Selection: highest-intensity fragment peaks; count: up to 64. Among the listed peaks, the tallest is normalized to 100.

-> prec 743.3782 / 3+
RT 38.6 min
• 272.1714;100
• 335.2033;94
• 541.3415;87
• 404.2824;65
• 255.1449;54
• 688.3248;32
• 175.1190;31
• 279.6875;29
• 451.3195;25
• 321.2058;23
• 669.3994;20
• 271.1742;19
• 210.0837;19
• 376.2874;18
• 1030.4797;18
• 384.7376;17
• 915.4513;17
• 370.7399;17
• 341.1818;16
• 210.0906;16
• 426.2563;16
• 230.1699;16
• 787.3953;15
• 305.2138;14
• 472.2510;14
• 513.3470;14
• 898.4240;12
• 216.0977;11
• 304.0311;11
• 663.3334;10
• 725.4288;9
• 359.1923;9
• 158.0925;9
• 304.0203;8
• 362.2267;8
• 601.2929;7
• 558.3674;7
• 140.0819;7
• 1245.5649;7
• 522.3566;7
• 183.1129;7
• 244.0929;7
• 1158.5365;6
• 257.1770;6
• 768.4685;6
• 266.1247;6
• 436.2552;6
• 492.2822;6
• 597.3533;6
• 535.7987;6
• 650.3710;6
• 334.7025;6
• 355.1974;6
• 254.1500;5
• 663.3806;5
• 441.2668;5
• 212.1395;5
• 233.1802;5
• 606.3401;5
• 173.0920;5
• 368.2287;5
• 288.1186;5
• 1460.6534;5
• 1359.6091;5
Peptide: (tmtpro)-VHQVTNSQDQVSEAEPR (near certain, 99%)
Modified residues: a TMTpro tag on the N-terminus
Theoretical neutral mass: 2227.1154 Da
Share of listed intensity explained: 70%
Cleavages seen: 15 of 16
Protein: eEF1A lysine and N-terminal methyltransferase (Mettl13, A0A8I5ZV13)
Position in protein: 183-199
Neutral mass: 2227.113 Da
Order taken from the database: A14-E15
Explained peaks: {"158.0925": "y1-NH3", "175.1190": "y1", "216.0977": "internal-TN", "244.0929": "internal-QD", "255.1449": "y2-NH3", "266.1247": "internal-HQ", "271.1742": "b2 2+", "272.1714": "y2", "288.1186": "internal-SEA", "305.2138": "whole tag", "335.2033": "b3 2+", "376.2874": "a1", "384.7376": "b4 2+", "404.2824": "b1", "426.2563": "b5-H2O 2+", "472.2510": "y4", "492.2822": "b6 2+", "513.3470": "a2", "535.7987": "b7 2+", "541.3415": "b2", "601.2929": "y5", "669.3994": "b3", "688.3248": "y6", "768.4685": "b4", "787.3953": "y7", "898.4240": "y8-NH3", "915.4513": "y8", "1030.4797": "y9", "1158.5365": "y10", "1245.5649": "y11", "1359.6091": "y12", "1460.6534": "y13"}

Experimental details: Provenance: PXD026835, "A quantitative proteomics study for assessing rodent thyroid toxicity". organism=Rattus norvegicus. Sample conditions: strain: Wistar (RjHan:WI), male; material: liver; fraction: 2. enzyme=trypsin. Spectra from Q Exactive HF, fragmentation method HCD.